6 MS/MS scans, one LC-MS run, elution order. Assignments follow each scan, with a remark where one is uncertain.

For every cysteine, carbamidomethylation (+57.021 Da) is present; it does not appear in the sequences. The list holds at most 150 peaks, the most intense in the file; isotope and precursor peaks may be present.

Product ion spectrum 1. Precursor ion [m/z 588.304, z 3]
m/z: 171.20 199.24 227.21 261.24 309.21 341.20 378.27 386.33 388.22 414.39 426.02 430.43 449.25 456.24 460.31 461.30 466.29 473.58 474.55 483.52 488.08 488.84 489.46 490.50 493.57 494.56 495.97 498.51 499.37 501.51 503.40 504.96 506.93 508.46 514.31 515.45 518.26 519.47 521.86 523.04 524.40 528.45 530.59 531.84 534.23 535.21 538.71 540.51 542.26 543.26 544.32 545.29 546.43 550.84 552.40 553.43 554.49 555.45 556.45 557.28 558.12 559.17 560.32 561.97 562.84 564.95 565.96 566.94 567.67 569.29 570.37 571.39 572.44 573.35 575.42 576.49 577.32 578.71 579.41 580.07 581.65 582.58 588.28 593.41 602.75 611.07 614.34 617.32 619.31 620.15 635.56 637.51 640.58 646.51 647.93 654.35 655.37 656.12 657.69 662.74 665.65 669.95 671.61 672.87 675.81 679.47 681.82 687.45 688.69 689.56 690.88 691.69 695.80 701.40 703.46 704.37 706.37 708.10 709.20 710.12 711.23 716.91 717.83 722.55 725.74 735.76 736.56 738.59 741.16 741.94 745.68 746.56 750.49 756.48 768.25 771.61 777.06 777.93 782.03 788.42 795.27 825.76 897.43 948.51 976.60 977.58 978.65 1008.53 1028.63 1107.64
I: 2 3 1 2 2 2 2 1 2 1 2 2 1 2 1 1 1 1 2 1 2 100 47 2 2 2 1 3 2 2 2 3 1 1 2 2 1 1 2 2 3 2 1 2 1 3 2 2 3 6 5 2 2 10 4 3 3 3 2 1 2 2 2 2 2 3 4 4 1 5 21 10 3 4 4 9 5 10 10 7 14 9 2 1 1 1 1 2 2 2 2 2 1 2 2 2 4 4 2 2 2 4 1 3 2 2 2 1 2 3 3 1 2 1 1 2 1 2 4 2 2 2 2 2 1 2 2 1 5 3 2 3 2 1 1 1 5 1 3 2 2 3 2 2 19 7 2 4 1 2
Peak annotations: 488.84: y(15)-H2O^3 | 550.84: y(17)^3 | 543.26: y(5) | 777.06: y(16)^2 | 655.37: y(13)^2 | 1008.53: b(11) | 690.88: y(14)^2 | 555.45: y(11)^2 | 456.24: y(4)
Putative peptide: LPATAAEPDAAVLSN(deam)GKH (probable)
Mods: deamidation on N15; Molecular formula: C76H123N21O27; Theoretical neutral mass: 1761.8897 Da; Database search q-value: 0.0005

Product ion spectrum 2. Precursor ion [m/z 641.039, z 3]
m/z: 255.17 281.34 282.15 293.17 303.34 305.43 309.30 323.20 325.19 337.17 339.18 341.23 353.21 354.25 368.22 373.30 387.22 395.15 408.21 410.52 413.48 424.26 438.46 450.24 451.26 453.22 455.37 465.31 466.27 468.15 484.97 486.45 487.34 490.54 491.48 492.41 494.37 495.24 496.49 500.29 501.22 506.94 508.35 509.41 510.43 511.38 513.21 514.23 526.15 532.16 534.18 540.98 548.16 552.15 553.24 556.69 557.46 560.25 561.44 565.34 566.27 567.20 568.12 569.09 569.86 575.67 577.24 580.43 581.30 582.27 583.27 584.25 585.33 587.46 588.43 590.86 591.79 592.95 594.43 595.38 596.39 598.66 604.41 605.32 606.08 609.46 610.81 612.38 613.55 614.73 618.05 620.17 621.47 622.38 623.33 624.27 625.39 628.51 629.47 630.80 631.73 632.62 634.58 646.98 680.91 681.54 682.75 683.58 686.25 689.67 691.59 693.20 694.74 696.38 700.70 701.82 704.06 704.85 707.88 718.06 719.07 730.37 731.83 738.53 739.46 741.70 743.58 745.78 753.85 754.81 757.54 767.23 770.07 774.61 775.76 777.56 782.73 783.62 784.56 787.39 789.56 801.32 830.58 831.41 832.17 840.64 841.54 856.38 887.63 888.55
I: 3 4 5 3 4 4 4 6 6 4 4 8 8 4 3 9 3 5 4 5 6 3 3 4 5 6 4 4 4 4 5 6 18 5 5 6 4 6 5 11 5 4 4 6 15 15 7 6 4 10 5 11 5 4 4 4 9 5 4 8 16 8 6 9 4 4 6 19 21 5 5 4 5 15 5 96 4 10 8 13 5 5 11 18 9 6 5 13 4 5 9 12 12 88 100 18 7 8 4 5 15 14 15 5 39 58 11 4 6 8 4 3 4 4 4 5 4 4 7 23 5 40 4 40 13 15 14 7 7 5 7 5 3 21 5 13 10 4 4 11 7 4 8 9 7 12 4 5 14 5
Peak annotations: 718.06: b(15)^2 | 774.61: b(16)^2 | 605.32: b(6) | 566.27: y(11)^2 | 741.70: y(7) | 887.63: b(18)^2 | 840.64: y(8) | 540.98: b(11)^2 | 373.30: y(3) | 557.46: y(5) | 628.51: y(6) | 629.47: y(6) isotope | 508.35: b(5) | 841.54: y(8) isotope
Putative peptide: AHVEAPIAGSM(ox)VLAAILLK at M+1 (confident)
Mods: oxidation on M11; Molecular formula: C87H150N22O24S; Theoretical neutral mass: 1919.0914 Da; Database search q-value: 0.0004

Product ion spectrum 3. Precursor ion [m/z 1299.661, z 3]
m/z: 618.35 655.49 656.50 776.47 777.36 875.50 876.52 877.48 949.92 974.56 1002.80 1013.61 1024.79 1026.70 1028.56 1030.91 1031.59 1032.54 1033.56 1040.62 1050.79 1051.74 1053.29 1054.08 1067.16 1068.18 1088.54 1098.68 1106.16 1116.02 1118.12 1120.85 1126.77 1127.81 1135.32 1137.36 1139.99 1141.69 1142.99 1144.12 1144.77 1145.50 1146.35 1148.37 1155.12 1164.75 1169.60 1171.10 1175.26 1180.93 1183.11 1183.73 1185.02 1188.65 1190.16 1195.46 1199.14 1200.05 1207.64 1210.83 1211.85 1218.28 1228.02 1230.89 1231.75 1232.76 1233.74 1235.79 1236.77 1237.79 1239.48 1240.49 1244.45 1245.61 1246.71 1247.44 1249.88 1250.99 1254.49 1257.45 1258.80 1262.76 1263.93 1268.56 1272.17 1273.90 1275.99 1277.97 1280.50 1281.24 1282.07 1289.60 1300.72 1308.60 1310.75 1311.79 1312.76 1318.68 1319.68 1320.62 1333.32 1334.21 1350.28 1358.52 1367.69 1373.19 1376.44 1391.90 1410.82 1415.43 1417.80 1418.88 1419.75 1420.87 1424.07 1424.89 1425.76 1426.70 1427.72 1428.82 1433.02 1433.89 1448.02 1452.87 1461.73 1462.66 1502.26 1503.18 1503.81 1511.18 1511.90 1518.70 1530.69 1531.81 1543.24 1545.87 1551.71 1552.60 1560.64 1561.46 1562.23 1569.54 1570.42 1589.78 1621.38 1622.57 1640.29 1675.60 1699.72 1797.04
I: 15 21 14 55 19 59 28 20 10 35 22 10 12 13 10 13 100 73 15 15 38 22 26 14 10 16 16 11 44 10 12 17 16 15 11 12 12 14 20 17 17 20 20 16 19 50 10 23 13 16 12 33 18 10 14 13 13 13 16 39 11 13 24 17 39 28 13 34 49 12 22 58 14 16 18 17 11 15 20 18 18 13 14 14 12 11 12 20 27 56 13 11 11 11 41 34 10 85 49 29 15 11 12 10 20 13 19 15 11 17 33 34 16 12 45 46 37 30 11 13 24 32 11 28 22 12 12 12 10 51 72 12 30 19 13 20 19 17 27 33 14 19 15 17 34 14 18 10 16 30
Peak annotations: 1031.59: y(10) | 1318.68: y(13) | 1032.54: y(10) isotope | 875.50: y(8) | 776.47: y(7) | 1511.18: b(30)^2 | 1319.68: y(13) isotope | 1310.75: b(13) | 1231.75: y(12) | 1050.79: y(20)^2 | 974.56: y(9) | 1311.79: b(13) isotope | 1418.88: y(14) isotope | 1235.79: y(24)^2 | 1417.80: y(14) | 876.52: y(8) isotope | 1232.76: y(12) isotope | 1560.64: b(31)^2 | 1433.02: b(28)^2 | 655.49: b(6) | 777.36: y(7) isotope | 1376.44: b(27)^2 | 1126.77: b(22)^2 | 618.35: y(5) | 1183.11: b(23)^2 | 1013.61: y(10)-H2O
Putative peptide: VNATLRPGLAM(ox)AVN(deam)GSPEPCAQLLVSSIGVVGTAEENR at M+2 (likely); or VN(deam)ATLRPGLAM(ox)AVNGSPEPCAQLLVSSIGVVGTAEENR at M+2 (unlikely)
Protein match: D-dopachrome decarboxylase (DDT, A0A9L0T8N9); Location: 38-75; Protein's organism: Equus caballus

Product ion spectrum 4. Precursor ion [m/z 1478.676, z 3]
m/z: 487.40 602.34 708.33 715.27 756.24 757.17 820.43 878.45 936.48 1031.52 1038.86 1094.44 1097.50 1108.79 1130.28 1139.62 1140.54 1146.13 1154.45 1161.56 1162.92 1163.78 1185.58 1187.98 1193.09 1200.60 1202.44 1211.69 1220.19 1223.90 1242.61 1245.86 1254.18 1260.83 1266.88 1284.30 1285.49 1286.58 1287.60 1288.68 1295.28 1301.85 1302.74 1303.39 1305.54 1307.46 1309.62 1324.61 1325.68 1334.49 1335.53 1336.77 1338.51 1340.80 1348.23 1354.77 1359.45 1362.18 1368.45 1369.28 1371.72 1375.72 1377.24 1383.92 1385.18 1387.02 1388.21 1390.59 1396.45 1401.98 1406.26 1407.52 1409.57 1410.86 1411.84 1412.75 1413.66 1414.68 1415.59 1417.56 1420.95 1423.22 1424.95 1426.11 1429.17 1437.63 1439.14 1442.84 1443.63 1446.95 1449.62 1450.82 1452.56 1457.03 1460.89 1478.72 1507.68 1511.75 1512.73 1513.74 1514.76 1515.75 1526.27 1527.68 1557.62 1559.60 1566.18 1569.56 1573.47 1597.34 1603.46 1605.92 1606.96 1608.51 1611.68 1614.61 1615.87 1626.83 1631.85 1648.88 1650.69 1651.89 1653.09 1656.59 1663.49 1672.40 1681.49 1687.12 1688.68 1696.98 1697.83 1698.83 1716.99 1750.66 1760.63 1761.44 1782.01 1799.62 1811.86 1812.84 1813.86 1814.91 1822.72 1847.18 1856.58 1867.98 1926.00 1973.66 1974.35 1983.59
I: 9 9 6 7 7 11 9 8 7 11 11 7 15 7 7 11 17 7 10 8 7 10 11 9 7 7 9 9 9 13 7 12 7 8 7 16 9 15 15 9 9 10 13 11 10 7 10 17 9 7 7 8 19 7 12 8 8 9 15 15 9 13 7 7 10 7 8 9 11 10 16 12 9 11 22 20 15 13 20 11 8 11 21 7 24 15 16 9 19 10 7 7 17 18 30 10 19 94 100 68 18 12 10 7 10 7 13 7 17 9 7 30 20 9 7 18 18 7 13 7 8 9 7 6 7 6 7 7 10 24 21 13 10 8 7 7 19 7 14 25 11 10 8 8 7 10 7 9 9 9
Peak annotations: 1512.73: b(13) | 1511.75: y(14) | 1513.74: b(13) isotope | 1460.89: b(26)^2 | 1696.98: y(16) | 1697.83: y(16) isotope | 1573.47: b(29)^2 | 1286.58: y(11) | 1287.60: y(11) isotope | 1368.45: b(24)^2 | 1811.86: y(17) | 1139.62: y(10) | 1185.58: b(10) | 602.34: y(6) | 487.40: y(5) | 878.45: y(8) | 1146.13: b(20)^2 | 715.27: y(7) | 1254.18: b(22)^2 | 708.33: b(6)
Putative peptide: FGM(ox)DKIYEGQVEVTGDEYNVESIDGQPGAFTCYLDAGLAR at M+3 (likely); or FGM(ox)DKIYEGQVEVTGDEYN(deam)VESIDGQPGAFTCYLDAGLAR at M+2 (unlikely)

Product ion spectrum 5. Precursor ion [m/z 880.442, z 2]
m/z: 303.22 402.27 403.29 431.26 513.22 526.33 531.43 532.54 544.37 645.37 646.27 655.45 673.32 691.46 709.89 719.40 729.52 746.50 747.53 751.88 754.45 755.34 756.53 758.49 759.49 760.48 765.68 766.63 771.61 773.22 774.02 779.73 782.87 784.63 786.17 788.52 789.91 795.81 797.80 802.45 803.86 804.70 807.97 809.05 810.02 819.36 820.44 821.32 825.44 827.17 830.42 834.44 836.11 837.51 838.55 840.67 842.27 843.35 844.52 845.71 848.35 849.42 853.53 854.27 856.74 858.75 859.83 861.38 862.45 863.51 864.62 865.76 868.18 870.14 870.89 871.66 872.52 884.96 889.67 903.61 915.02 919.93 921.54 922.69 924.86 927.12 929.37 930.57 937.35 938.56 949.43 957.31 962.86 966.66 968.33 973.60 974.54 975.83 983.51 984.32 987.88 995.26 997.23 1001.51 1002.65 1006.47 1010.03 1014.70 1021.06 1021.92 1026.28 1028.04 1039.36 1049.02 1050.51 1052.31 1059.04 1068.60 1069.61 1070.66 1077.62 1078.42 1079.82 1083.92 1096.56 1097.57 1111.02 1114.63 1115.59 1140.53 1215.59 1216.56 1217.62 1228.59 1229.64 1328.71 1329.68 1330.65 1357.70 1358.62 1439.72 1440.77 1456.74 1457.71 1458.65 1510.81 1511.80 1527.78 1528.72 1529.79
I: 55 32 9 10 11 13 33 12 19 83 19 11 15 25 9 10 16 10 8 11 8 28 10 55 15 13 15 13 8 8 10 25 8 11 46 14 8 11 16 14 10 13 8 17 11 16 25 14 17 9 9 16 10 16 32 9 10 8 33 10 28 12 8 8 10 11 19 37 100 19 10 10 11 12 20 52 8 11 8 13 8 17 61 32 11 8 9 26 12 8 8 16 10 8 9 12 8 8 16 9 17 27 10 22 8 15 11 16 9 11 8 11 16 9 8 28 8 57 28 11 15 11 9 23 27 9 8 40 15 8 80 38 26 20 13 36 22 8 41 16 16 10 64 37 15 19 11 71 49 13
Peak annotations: 645.37: y(6) | 1215.59: y(10) | 1527.78: b(13) | 1456.74: b(12) | 921.54: y(8) | 1068.60: y(9) | 303.22: y(3) | 758.49: y(7) | 1528.72: b(13) isotope | 786.17: y(13)^2 | 1357.70: b(11) | 1114.63: b(9) | 1216.56: y(10) isotope | 1457.71: y(12) | 1328.71: y(11) | 531.43: y(5) | 922.69: y(8) isotope | 838.55: b(7) | 402.27: y(4) | 1069.61: y(9) isotope | 1096.56: b(9)-H2O | 691.46: b(6) | 820.44: b(7)-H2O | 1001.51: b(8) | 1329.68: y(11) isotope | 1228.59: b(10) | 870.89: p-H2O^2 | 544.37: b(5) | 646.27: y(6) isotope | 729.52: y(12)^2 | 983.51: b(8)-H2O | 1358.62: b(11) isotope | 1439.72: b(12)-NH3 or y(12)-H2O | 759.49: y(7) isotope | 1458.65: y(12) isotope | 673.32: b(6)-H2O | 1115.59: b(9) isotope | 821.32: b(7)-H2O isotope | 1229.64: b(10) isotope | 526.33: b(5)-H2O | 532.54: y(5) isotope | 431.26: b(4) | 1097.57: b(9)-H2O isotope | 984.32: b(8)-H2O isotope | 1050.51: y(9)-H2O | 1002.65: b(8) isotope
Putative peptide: TSLELFM(ox)YLNEVAGR at M+1 (confident)
Mods: oxidation on M7; Molecular formula: C78H123N19O25S; Theoretical neutral mass: 1757.8658 Da; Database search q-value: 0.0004; Protein match: Argininosuccinate synthase (ASS1, A0A3Q2HRU5); Location: 324-338; Protein's organism: Equus caballus

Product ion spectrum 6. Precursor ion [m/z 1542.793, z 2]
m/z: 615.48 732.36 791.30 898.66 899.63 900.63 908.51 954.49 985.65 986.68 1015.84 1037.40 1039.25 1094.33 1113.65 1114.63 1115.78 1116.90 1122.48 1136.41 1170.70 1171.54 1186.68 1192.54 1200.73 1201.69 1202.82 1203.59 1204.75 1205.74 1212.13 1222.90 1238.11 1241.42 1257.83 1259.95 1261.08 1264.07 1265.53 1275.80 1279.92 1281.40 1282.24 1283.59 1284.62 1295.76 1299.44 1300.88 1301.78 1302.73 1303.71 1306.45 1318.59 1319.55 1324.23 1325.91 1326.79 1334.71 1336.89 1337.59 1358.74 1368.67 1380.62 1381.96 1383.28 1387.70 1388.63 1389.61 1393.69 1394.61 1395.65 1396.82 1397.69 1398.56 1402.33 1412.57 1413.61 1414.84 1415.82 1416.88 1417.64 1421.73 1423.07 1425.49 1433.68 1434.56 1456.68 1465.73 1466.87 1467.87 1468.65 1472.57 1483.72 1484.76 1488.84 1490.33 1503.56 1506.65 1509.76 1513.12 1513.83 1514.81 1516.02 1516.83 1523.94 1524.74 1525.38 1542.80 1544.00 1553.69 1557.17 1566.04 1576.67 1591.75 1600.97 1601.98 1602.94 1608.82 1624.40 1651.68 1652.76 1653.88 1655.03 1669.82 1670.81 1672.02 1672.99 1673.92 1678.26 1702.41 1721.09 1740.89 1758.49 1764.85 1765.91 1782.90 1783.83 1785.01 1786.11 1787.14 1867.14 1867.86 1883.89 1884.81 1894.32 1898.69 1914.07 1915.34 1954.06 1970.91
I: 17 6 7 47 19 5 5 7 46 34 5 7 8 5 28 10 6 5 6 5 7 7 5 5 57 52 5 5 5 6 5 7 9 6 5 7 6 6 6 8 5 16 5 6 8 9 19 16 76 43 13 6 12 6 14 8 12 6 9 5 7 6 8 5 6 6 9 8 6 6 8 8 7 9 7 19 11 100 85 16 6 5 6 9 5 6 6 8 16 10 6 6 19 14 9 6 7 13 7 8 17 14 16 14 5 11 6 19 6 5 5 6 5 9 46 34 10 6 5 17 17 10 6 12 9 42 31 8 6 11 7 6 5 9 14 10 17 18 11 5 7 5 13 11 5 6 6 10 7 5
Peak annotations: 1414.84: y(13) | 1415.82: y(13) isotope | 1301.78: y(12) | 1200.73: y(11) | 1201.69: y(11) isotope | 898.66: y(8) | 985.65: y(9) | 1600.97: y(15) | 1302.73: y(12) isotope | 1672.02: y(16) | 986.68: y(9) isotope | 1601.98: y(15) isotope | 1672.99: y(16) isotope | 1113.65: y(10) | 899.63: y(8) isotope | 1299.44: b(11) | 1412.57: b(12) | 1483.72: b(13) | 1513.83: y(14) | 615.48: y(5) | 1484.76: b(13) isotope | 1514.81: y(14) isotope | 1765.91: b(16)-NH3 | 1883.89: b(17) | 1669.82: b(15) | 1413.61: b(12) isotope | 1884.81: b(17) isotope | 1782.90: b(16) | 1114.63: y(10) isotope | 1764.85: b(16)-H2O | 1425.49: y(26)^2 | 1670.81: b(15) isotope | 1395.65: b(12)-NH3 | 1465.73: b(13)-H2O | 954.49: b(8) | 1037.40: b(9)-H2O | 791.30: b(7) | 1914.07: y(18) | 1970.91: b(18) | 1553.69: b(14)-NH3
Putative peptide: YAVDDVQYTDEIASVLTSQSPSVLLTLR at M+1 (confident)
Mods: none; Molecular formula: C136H219N33O48; Theoretical neutral mass: 3082.5710 Da; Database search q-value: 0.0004; Protein match: Xaa-Pro dipeptidase (PEPD, A0A9L0RR29); Location: 121-148; Protein's organism: Equus caballus

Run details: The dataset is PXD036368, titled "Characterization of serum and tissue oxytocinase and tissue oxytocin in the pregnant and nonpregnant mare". Source species: Equus caballus. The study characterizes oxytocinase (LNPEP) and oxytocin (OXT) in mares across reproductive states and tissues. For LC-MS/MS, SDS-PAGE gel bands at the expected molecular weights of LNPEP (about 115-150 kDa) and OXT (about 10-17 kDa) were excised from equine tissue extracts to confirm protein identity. Tissue homogenized in RIPA buffer, SDS-PAGE, gel bands excised, in-gel trypsin digestion; nanoLC on PepMap C18 with a 60 min gradient, Orbitrap Fusion positive mode, DDA with CID ion-trap MS/MS. Cleavage enzyme: trypsin. Instrument used: Orbitrap Fusion. Expect fragment mass errors of up to 0.5 m/z.